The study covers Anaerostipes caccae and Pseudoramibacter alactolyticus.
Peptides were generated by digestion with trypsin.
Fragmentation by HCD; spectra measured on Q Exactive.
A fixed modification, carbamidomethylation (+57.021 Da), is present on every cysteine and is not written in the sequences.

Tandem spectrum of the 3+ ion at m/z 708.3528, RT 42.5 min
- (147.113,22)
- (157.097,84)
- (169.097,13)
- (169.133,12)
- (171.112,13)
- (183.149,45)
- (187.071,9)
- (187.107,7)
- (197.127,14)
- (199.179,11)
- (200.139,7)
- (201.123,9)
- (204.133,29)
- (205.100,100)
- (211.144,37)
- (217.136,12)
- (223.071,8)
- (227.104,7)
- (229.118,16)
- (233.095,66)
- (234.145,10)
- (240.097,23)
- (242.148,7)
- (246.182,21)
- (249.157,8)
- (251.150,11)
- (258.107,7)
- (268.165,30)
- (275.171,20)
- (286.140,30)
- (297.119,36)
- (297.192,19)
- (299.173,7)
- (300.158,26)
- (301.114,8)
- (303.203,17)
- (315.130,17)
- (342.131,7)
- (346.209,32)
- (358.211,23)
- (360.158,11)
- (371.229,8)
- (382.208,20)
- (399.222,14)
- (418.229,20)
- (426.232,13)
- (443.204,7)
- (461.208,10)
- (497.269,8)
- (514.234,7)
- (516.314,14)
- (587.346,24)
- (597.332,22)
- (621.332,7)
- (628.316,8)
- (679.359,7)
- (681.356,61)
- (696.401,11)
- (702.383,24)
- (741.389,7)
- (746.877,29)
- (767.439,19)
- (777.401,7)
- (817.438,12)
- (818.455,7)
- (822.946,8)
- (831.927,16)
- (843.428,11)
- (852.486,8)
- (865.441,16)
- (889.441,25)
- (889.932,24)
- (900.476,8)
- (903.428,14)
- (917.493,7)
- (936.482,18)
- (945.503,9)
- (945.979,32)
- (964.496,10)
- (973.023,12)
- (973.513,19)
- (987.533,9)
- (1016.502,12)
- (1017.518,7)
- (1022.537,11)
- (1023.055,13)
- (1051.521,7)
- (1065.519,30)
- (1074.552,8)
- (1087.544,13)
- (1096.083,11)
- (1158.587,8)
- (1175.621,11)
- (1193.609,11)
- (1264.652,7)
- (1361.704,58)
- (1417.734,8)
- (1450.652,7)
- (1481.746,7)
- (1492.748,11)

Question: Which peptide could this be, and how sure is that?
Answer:
* TMLDAVMPAKEAYDAGIAAGK - 99%

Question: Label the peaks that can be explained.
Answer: a2 at 205.100 | b2 at 233.095 | y14(2+) at 681.356 | y14 at 1361.704 | y19(2+) at 945.979 | y4 at 346.209 | y11 at 1065.519 | int. DAV at 286.140 | y15(2+) at 746.877 | y2 at 204.133 | int. LDA at 300.158 | y8 at 702.383 | y7 at 587.346 | y1 at 147.113 | y3 at 275.171 | int. PAK at 297.192 | y10 at 936.482 | y9 at 865.441 | y17(2+) at 831.927 | int. LDAV at 399.222 | y6 at 516.314 | int. PAKE at 426.232 | y12 at 1193.609 | int. MLD at 360.158 | y15 at 1492.748 | b4 at 461.208 | int. PAKEA at 497.269 | int. AGI at 242.148 | y13 at 1264.652 | y2-NH3 at 187.107 | b5-H2O at 514.234